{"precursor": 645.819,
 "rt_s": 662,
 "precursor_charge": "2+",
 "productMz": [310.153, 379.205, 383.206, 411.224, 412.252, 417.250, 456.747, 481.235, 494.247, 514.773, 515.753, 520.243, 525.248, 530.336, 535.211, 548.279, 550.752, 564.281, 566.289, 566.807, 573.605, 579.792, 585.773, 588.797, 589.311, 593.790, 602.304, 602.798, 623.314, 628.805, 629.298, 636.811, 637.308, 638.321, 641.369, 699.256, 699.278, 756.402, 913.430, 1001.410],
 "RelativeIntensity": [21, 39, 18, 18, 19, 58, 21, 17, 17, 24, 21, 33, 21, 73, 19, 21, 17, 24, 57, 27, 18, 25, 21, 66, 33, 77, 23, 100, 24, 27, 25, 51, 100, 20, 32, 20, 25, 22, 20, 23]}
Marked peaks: {"417.250": "y(3)", "515.753": "y(8)-H2O++", "530.336": "y(4)", "579.792": "y(9)-H2O++", "588.797": "y(9)++", "636.811": "p-H2O++", "637.308": "p-NH3++", "641.369": "y(5)", "756.402": "y(6)"}
Best hit: NKYEDE[-18.0106]INKR, probability 80% / NKYED[-18.0106]EINKR, probability 10%
Neutral mass: 1289.623 Da

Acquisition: Sample organism: Rattus norvegicus. Digestion: trypsin. For these measurements the instrument was timsTOF Pro.